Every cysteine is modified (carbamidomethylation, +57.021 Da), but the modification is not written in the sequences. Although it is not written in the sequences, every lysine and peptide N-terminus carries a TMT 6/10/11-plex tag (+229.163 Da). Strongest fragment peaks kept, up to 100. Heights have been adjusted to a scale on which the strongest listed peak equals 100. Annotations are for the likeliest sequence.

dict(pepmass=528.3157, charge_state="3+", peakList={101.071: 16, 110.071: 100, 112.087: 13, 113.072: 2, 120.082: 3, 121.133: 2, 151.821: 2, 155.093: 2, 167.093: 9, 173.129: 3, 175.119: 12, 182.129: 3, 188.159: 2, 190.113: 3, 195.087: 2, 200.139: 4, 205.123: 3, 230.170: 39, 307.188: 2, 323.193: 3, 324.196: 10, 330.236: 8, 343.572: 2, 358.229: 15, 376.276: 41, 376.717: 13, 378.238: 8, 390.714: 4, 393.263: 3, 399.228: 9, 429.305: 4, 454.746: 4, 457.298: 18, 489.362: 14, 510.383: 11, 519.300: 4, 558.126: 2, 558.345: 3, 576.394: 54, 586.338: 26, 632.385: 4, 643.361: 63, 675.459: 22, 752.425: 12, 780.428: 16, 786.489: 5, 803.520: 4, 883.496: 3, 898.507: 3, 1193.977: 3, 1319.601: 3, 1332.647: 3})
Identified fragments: 376.276 [y1+ +K], 489.362 [y2+ +L], 576.394 [y3+ +S], 675.459 [y4+ +V], 803.520 [y5+ +Q], 358.229 [b1+ +Q], 457.298 [b2+ +V], 586.338 [b3+ +E], 643.361 [b4+ +G], 780.428 [b5+ +H], 390.714 [b5++], 454.746 [b6++ +Q], 786.489 [y5-NH3+], 393.263 [y5-H2O++], 330.236 [a1+], 429.305 [a2+], 558.345 [a3+], 752.425 [a5+], 167.093 [int. GH-CO], 195.087 [int. GH], 101.071 [Q immonium], 110.071 [H immonium], 230.170 [whole tag]
Best candidate: QVEGHQVSLK, probability 0.99
Elemental formula: C64[13C]8H121N17[15N]2O20 | Theoretical neutral mass: 1581.9244 Da | Error: +0.5 ppm | Backbone bonds with an ion: 9 of 9 | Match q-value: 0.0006 | Protein: EKC/KEOPS complex subunit TPRKB (TPRKB, Q9Y3C4) | Protein's organism: Homo sapiens | Observed mass: 1581.925 Da | Order taken from the database: none

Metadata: Material from Homo sapiens was analysed. Kinobeads competition pull-down with PARP inhibitors (olaparib, talazoparib, niraparib) in a lysate mix of human cell lines and placenta, in a 9-point dose-response with TMT quantification. The aim is to find kinase off-targets of each inhibitor. Sample details: material: lysate mix of HEK293, K-562, HepG2 cells and placenta; method: kinobeads pull-down, TMT labelled. The digestion used trypsin.